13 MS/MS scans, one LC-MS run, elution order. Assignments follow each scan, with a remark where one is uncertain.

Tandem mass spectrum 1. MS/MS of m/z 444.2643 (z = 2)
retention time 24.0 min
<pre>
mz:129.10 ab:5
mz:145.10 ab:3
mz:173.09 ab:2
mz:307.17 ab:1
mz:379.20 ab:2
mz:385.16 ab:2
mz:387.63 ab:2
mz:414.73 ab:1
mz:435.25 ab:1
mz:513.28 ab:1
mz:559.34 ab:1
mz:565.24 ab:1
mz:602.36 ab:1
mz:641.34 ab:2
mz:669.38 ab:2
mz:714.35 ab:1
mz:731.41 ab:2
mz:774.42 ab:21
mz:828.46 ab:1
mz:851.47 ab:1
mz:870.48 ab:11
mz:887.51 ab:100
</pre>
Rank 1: AEKVAEKL
Assignment confidence: 60%
Could also be: ITNILNIS 5%
Ions assigned (top candidate): 559.34 = y5; 173.09 = a2; 435.25 = parent-H2O^2+

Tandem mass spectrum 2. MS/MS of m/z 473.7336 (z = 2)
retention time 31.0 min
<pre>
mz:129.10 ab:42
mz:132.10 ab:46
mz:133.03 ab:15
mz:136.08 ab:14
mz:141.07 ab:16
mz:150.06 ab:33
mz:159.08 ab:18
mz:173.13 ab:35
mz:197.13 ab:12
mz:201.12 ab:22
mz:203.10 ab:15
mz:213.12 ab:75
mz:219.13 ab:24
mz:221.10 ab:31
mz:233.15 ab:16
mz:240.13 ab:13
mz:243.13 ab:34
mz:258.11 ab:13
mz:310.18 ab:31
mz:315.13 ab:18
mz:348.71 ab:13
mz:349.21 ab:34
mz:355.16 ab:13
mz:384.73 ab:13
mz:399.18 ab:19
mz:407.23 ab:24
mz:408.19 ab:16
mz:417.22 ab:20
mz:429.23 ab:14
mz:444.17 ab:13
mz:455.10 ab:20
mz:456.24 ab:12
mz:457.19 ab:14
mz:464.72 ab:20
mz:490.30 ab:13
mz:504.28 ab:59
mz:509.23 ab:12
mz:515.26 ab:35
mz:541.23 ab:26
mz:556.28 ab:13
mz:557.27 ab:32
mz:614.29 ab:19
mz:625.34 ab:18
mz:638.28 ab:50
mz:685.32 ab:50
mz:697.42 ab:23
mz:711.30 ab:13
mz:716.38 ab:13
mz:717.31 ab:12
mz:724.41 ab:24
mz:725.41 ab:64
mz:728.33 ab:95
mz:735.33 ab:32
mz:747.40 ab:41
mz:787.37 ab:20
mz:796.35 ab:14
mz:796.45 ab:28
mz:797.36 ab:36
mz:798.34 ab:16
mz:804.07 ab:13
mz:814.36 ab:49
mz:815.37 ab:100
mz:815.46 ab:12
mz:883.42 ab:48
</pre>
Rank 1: GERVDGNSL
Assignment confidence: 95%
Precursor mass error: +1.1 ppm | Intensity explained: 28%
Ions assigned: 132.10 = y1; 219.13 = y2; 557.27 = b5; 614.29 = b6; 728.33 = b7; 815.37 = b8; 408.19 = b8^2+; 201.12 = y2-H2O; 711.30 = b7-NH3; 797.36 = b8-H2O; 798.34 = b8-NH3; 399.18 = b8-H2O^2+; 159.08 = a2; 787.37 = a8; 464.72 = parent-H2O^2+
Apparently also in the isolation window: GEQEPPPPP/2 at m/z 474.23, with 213.12 = y2; 310.18 = y3; 315.13 = b3; 407.23 = y4; 444.17 = b4; 504.28 = y5; 541.23 = b5; 638.28 = b6; 735.33 = b7

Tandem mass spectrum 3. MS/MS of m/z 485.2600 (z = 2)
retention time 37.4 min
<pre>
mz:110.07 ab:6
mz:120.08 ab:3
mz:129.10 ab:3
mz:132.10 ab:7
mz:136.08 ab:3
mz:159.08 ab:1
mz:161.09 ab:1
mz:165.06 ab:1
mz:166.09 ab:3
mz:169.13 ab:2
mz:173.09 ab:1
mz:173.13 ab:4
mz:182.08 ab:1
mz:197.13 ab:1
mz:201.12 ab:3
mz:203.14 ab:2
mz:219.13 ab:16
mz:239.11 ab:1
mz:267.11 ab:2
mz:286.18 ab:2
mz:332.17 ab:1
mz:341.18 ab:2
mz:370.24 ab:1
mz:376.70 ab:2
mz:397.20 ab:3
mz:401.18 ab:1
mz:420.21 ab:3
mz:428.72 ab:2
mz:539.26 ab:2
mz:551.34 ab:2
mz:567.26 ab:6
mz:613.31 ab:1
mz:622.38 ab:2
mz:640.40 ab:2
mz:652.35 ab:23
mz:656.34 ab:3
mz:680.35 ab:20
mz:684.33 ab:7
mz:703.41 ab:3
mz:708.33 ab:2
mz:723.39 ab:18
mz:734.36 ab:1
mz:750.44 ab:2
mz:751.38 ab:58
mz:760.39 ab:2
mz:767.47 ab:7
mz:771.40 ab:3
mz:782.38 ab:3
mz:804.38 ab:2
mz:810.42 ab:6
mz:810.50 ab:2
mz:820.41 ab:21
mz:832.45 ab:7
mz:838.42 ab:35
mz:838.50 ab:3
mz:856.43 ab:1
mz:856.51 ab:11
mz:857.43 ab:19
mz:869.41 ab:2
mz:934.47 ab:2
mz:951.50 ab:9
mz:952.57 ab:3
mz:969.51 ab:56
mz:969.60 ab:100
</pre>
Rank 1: HERGSLASL
Assignment confidence: 99%
Precursor mass error: +1.5 ppm | Intensity explained: 55% | Source protein: Catenin delta-1 (CTNND1, O60716) | Species: Homo sapiens
Ions assigned: 132.10 = y1; 219.13 = y2; 703.41 = y7; 832.45 = y8; 267.11 = b2; 567.26 = b5; 680.35 = b6; 751.38 = b7; 838.42 = b8; 201.12 = y2-H2O; 734.36 = b7-NH3; 820.41 = b8-H2O; 239.11 = a2; 652.35 = a6; 723.39 = a7; 810.42 = a8; 969.51 = parent; 110.07 = imm. H

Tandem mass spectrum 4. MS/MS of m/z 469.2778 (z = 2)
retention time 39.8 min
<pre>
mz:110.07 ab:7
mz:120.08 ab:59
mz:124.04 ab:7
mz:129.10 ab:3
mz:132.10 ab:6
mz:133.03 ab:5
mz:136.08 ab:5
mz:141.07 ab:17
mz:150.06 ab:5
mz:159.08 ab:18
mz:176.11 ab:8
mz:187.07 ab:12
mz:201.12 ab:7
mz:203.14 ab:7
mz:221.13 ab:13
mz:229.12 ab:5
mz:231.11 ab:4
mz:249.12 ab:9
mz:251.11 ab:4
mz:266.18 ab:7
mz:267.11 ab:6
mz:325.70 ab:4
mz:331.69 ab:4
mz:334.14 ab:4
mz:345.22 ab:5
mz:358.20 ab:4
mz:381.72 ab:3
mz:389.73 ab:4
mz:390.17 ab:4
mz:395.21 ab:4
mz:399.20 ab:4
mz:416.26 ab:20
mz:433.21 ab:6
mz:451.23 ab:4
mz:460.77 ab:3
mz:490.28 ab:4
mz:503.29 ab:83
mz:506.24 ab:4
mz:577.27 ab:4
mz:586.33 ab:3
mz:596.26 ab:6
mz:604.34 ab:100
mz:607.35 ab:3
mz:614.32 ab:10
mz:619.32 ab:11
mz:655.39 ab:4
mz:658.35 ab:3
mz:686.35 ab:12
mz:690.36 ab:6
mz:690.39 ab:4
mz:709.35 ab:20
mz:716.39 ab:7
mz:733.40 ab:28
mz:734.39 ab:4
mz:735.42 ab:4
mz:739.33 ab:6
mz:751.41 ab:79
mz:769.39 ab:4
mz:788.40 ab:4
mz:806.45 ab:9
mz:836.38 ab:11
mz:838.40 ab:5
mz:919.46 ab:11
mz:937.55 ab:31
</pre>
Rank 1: HEKIVQAL
Assignment confidence: 90%
Precursor mass error: +1.9 ppm | Intensity explained: 10% | Source protein: Amyloid-beta A4 precursor protein-binding family A member 2 (APBA2, Q99767) | Species: Homo sapiens
Ions assigned: 132.10 = y1; 203.14 = y2; 267.11 = b2; 607.35 = b5; 735.42 = b6; 806.45 = b7; 490.28 = b4-H2O; 460.77 = parent-NH3^2+; 937.55 = parent; 110.07 = imm. H
Apparently also in the isolation window: GEFTSARAV/2 at m/z 469.24, with 187.07 = b2; 334.14 = b3; 345.22 = y3; 416.26 = y4; 503.29 = y5; 604.34 = y6; 751.41 = y7

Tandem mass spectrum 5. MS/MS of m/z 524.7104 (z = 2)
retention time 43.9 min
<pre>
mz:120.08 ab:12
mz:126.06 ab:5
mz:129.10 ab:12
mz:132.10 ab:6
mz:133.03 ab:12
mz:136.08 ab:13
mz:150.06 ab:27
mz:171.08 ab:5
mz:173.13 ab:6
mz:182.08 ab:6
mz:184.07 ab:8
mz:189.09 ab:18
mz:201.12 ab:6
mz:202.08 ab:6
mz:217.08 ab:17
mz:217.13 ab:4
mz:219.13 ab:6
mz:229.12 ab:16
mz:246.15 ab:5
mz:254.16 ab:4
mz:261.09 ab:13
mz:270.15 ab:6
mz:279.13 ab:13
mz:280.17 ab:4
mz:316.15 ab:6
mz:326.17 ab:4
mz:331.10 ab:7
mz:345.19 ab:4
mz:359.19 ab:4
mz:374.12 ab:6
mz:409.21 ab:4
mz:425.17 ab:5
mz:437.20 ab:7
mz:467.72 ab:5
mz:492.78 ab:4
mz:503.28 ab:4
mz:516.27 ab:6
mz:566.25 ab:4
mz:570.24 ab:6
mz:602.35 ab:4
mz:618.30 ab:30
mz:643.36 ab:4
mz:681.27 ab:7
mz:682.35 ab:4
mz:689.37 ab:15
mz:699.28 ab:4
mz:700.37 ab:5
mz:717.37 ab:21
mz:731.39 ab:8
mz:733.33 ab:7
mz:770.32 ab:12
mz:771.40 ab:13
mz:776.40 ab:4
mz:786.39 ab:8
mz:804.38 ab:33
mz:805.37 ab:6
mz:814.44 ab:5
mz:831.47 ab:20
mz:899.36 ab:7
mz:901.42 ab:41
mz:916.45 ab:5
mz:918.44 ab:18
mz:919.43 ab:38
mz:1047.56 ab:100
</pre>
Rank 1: EPVEEDAEM
Assignment confidence: 90%
Precursor mass error: -0.4 ppm | Intensity explained: 12% | Source protein: Non-structural maintenance of chromosomes element 3 homolog (NSMCE3, Q96MG7) | Species: Homo sapiens
Ions assigned: 150.06 = y1; 326.17 = b3; 699.28 = b6; 770.32 = b7; 899.36 = b8; 261.09 = y2-H2O; 437.20 = b4-H2O; 566.25 = b5-H2O; 681.27 = b6-H2O
Apparently also in the isolation window: SEVEVKNEI/2 at m/z 523.77, with 132.10 = y1; 217.08 = b2; 316.15 = b3; 503.28 = y4; 602.35 = y5; 731.39 = y6

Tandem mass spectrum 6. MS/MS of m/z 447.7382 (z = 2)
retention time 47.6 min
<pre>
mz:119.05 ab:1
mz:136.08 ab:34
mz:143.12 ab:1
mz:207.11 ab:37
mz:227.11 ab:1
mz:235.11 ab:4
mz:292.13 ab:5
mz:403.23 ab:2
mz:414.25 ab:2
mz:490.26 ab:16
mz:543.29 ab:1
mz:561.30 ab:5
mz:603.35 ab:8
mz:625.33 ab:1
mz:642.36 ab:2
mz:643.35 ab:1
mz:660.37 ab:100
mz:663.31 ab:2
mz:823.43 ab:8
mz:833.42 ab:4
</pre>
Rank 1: AYGLSREV
Assignment confidence: 99%
Precursor mass error: +1.3 ppm | Intensity explained: 93% | Source protein: Transgelin-2 (TAGLN2, P37802) | Species: Homo sapiens
Ions assigned: 403.23 = y3; 490.26 = y4; 603.35 = y5; 660.37 = y6; 823.43 = y7; 235.11 = b2; 292.13 = b3; 642.36 = y6-H2O; 643.35 = y6-NH3; 207.11 = a2; 414.25 = internal GLSR; 136.08 = imm. Y

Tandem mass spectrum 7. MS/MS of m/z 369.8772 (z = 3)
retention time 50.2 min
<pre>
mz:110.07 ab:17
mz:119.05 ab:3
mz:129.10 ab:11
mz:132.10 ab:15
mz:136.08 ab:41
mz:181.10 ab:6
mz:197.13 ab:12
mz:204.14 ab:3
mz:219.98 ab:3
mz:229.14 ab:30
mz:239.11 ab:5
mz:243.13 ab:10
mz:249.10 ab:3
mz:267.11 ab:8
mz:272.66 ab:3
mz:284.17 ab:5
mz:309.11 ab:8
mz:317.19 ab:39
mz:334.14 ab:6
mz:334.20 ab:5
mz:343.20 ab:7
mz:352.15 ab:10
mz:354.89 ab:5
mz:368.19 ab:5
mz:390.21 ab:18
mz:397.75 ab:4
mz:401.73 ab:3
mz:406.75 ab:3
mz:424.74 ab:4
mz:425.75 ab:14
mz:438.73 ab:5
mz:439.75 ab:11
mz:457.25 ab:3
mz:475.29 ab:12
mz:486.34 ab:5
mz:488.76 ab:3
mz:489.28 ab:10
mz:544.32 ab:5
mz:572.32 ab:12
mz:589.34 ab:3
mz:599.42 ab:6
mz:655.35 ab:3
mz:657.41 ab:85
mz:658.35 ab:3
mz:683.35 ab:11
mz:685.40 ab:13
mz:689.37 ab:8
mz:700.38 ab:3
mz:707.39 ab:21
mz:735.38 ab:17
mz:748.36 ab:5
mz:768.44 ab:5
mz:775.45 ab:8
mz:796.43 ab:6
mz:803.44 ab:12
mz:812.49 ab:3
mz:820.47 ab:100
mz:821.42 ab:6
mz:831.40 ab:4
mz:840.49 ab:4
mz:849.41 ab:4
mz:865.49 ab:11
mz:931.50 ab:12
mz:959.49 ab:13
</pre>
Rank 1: REKSAIYQL
Assignment confidence: 99%
Precursor mass error: +1.2 ppm | Intensity explained: 29% | Source protein: Desmoplakin (DSP, P15924) | Species: Homo sapiens
Ions assigned: 132.10 = y1; 572.32 = b5; 685.40 = b6; 343.20 = b6^2+; 424.74 = b7^2+; 488.76 = b8^2+; 243.13 = y2-NH3; 334.20 = b6-H2O^2+; 959.49 = b8-NH3; 544.32 = a5; 657.41 = a6; 136.08 = imm. Y

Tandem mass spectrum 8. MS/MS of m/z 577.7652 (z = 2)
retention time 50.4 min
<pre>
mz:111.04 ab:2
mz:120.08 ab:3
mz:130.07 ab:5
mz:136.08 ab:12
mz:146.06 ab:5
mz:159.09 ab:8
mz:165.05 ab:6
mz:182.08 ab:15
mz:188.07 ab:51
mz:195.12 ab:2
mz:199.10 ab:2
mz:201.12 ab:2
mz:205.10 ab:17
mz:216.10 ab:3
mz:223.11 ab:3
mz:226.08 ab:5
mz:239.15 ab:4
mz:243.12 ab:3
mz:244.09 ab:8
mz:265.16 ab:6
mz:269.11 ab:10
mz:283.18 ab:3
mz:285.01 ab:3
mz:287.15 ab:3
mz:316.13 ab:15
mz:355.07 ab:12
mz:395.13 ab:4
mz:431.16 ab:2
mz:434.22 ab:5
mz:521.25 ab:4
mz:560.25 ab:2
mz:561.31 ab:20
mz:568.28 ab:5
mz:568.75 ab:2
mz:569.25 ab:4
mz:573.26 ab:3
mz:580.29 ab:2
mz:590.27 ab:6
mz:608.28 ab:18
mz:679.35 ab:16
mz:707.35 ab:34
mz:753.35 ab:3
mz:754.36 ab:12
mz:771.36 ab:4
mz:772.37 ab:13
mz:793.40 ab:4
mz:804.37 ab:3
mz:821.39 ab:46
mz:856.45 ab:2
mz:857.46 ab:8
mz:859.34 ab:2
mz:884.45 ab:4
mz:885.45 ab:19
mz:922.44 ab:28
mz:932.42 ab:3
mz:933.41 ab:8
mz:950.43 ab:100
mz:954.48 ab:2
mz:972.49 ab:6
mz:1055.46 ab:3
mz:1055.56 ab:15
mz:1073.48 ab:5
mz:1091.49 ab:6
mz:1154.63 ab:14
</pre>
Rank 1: RYNSSVNEW
Assignment confidence: 99%
Precursor mass error: +0.5 ppm | Intensity explained: 54% | Source protein: Kelch-like protein 21 (KLHL21, Q9UJP4) | Species: Homo sapiens
Ions assigned: 205.10 = y1; 434.22 = b3; 521.25 = b4; 608.28 = b5; 707.35 = b6; 821.39 = b7; 950.43 = b8; 316.13 = y2-H2O; 431.16 = y3-NH3; 590.27 = b5-H2O; 804.37 = b7-NH3; 932.42 = b8-H2O; 933.41 = b8-NH3; 580.29 = a5; 679.35 = a6; 793.40 = a7; 922.44 = a8; 569.25 = parent-NH3^2+; 216.10 = internal NE-CO; 226.08 = internal NE-H2O; 244.09 = internal NE; 136.08 = imm. Y; 159.09 = imm. W

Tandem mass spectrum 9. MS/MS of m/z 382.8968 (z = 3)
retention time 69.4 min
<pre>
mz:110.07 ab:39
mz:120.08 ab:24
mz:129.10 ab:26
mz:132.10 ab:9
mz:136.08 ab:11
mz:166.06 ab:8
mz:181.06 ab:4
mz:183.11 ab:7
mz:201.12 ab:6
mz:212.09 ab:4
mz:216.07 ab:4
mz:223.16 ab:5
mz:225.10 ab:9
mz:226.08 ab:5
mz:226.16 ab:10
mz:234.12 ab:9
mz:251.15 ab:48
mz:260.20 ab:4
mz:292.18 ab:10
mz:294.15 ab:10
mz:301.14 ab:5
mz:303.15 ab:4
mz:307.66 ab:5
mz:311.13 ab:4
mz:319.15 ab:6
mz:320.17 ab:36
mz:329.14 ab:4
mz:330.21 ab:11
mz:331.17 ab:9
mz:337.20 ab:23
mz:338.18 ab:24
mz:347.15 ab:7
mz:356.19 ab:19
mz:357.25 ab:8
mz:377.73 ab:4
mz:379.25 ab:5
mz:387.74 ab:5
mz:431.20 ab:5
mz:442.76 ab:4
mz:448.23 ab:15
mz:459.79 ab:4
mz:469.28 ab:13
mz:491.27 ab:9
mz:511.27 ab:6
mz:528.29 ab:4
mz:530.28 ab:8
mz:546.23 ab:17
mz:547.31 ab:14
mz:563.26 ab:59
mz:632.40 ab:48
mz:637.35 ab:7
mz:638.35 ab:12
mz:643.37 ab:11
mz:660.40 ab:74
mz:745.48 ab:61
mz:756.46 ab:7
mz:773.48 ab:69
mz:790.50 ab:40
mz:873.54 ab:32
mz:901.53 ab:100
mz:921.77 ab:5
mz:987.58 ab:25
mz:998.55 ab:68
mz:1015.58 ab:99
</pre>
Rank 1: RRSFIIQNI
Assignment confidence: 70%
Could also be: HPGRVLLQNL 25%
Ions assigned (top candidate): 132.10 = y1; 547.31 = b4; 660.40 = b5; 773.48 = b6; 901.53 = b7; 1015.58 = b8; 530.28 = b4-NH3; 643.37 = b5-NH3; 756.46 = b6-NH3; 442.76 = b7-NH3^2+; 998.55 = b8-NH3; 632.40 = a5; 745.48 = a6; 873.54 = a7; 987.58 = a8; 120.08 = imm. F
Apparently also in the isolation window: RYQDIIHSI/3 at m/z 382.21, with 320.17 = b2; 356.19 = y3; 448.23 = b3; 469.28 = y4; 563.26 = b4

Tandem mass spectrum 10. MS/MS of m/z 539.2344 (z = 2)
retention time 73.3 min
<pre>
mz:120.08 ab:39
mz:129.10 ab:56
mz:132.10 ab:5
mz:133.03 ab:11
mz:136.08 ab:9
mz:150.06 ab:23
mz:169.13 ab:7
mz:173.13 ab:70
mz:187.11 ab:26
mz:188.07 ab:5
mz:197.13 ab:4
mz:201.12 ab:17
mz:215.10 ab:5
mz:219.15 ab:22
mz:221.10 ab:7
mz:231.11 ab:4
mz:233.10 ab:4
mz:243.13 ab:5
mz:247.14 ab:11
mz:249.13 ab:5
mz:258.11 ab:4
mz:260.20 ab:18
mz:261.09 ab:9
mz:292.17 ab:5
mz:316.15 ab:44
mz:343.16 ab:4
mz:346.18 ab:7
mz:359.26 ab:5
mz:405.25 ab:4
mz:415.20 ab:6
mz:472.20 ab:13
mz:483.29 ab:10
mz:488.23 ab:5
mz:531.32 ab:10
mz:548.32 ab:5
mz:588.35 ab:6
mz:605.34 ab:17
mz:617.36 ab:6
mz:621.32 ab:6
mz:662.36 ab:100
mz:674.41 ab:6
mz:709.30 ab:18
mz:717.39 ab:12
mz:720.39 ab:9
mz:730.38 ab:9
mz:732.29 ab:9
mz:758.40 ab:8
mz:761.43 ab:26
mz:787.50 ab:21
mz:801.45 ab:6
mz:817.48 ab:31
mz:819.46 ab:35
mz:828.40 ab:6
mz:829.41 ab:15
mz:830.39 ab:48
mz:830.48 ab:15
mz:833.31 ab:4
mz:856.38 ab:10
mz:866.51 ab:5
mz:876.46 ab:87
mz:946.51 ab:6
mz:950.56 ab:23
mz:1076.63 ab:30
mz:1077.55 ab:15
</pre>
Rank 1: DVQEMEPVM
Assignment confidence: 90%
Precursor mass error: +2.2 ppm | Intensity explained: 9% | Source protein: Aldehyde dehydrogenase family 3 member B1 (ALDH3B1, P43353) | Species: Homo sapiens
Ions assigned: 150.06 = y1; 249.13 = y2; 346.18 = y3; 215.10 = b2; 343.16 = b3; 472.20 = b4; 732.29 = b6; 187.11 = a2
Apparently also in the isolation window: KYITDVVKL/2 at m/z 539.83, with 132.10 = y1; 260.20 = y2; 292.17 = b2; 359.26 = y3; 405.25 = b3; 621.32 = b5; 674.41 = y6; 720.39 = b6; 787.50 = y7; 819.46 = b7; 950.56 = y8

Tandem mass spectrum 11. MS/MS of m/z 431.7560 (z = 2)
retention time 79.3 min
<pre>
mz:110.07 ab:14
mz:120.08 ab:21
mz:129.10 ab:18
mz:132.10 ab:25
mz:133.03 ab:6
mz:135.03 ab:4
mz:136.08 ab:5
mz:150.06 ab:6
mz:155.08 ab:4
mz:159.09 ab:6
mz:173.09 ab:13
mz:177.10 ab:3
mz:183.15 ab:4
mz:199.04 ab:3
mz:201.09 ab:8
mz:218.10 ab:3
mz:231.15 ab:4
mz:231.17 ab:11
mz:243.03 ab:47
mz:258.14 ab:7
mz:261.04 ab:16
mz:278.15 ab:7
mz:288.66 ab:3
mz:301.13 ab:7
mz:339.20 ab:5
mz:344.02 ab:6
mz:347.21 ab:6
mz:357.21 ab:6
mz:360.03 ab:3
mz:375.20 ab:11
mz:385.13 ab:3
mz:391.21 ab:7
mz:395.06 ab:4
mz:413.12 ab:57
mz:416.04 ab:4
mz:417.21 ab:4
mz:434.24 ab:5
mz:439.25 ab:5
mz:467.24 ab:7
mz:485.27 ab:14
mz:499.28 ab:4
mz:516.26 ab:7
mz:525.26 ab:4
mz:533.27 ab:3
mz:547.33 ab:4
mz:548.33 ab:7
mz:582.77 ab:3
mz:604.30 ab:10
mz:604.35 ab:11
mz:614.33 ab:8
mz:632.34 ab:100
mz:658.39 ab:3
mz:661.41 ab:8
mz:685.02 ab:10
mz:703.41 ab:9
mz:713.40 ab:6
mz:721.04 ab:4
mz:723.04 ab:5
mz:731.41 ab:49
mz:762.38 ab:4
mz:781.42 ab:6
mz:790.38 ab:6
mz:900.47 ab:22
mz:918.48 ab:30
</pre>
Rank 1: KEVAGFVL
Assignment confidence: 99%
Precursor mass error: +1.7 ppm | Intensity explained: 40% | Source protein: Lambda-crystallin homolog (CRYL1, Q9Y2S2) | Species: Homo sapiens
Ions assigned: 132.10 = y1; 231.17 = y2; 258.14 = b2; 357.21 = b3; 485.27 = b5; 632.34 = b6; 731.41 = b7; 339.20 = b3-H2O; 614.33 = b6-H2O; 713.40 = b7-H2O; 604.35 = a6; 703.41 = a7; 375.20 = internal VAGF; 120.08 = imm. F
Apparently also in the isolation window: RYFHWKMNL/3 at m/z 432.22, with 467.24 = b3; 604.30 = b4; 790.38 = b5; 918.48 = b6

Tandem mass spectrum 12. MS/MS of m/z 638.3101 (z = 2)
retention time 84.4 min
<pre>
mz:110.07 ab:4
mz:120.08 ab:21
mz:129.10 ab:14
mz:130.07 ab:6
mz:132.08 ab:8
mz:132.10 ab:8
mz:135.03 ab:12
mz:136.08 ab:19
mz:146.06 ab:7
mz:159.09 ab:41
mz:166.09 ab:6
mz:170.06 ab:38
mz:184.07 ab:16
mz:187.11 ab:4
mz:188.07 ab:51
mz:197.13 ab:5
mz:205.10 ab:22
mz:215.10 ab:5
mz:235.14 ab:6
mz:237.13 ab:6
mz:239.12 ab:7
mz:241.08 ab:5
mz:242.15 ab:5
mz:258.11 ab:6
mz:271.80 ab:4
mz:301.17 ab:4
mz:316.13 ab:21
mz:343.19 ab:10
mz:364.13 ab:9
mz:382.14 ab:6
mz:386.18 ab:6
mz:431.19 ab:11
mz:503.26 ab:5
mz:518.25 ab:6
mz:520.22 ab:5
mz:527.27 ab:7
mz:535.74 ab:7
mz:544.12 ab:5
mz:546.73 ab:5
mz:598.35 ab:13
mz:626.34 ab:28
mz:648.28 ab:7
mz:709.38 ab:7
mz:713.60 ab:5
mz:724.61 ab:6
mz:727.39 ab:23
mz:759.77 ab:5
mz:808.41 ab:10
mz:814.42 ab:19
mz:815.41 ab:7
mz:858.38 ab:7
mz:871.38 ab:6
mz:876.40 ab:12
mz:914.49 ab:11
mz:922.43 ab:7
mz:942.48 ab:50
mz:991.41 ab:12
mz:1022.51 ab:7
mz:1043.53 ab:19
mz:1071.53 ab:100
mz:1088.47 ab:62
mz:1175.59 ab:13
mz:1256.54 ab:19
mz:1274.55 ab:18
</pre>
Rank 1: RWPSVTSQEW
Assignment confidence: 99%
Precursor mass error: +1.0 ppm | Intensity explained: 41% | Source protein: Epithelial sodium channel subunit alpha (SCNN1A, P37088) | Species: Homo sapiens
Ions assigned: 205.10 = y1; 343.19 = b2; 527.27 = b4; 626.34 = b5; 727.39 = b6; 814.42 = b7; 942.48 = b8; 1071.53 = b9; 316.13 = y2-H2O; 709.38 = b6-H2O; 598.35 = a5; 914.49 = a8; 1043.53 = a9; 159.09 = imm. W

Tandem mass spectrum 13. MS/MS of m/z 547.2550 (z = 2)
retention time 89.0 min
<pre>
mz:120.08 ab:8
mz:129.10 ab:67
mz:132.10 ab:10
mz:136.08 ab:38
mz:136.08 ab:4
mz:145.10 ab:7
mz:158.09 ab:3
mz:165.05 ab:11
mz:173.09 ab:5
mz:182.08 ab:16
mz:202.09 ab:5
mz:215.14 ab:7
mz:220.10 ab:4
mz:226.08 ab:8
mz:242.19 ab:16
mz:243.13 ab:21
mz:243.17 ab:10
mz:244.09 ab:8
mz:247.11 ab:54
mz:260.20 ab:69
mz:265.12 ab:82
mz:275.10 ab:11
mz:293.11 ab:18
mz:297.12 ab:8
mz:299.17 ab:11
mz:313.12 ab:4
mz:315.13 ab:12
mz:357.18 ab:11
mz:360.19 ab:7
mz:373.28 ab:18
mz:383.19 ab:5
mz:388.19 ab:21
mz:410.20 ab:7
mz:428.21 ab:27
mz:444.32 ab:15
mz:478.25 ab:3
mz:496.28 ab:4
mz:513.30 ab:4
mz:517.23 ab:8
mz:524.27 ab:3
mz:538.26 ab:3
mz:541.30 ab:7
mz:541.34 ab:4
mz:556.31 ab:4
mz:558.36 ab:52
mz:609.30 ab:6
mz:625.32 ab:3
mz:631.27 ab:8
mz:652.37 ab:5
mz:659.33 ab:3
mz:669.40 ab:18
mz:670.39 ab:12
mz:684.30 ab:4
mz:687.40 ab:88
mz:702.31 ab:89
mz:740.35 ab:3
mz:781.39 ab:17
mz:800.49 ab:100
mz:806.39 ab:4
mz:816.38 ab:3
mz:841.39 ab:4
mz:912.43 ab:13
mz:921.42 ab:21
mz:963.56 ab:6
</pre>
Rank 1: ATDFKFAMY
Assignment confidence: 90%
Precursor mass error: +0.4 ppm | Intensity explained: 12% | Source protein: G1/S-specific cyclin-D2 (CCND2, P30279) | Species: Homo sapiens
Ions assigned: 182.08 = y1; 313.12 = y2; 659.33 = y5; 806.39 = y6; 921.42 = y7; 173.09 = b2; 781.39 = b7; 912.43 = b8; 145.10 = a2; 120.08 = imm. F; 136.08 = imm. Y
Apparently also in the isolation window: EYLENALKL/2 at m/z 546.80, with 132.10 = y1; 260.20 = y2; 293.11 = b2; 373.28 = y3; 444.32 = y4; 558.36 = y5; 687.40 = y6; 800.49 = y7; 963.56 = y8

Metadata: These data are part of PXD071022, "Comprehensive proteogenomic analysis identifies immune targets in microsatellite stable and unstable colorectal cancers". Source species: Homo sapiens. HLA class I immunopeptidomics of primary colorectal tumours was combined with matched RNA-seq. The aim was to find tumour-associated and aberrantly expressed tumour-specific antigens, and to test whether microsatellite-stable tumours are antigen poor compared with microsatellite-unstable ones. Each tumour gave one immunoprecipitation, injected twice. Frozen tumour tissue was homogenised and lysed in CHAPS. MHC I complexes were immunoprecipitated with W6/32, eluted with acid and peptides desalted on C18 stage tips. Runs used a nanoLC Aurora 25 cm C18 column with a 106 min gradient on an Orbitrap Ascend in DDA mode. Sample conditions: material: primary tumor tissue (large intestine); clinical group: colorectal adenocarcinoma; extract: HLA class I peptides (W6/32 immunoprecipitation). Protease: none. Instrument = Orbitrap Ascend.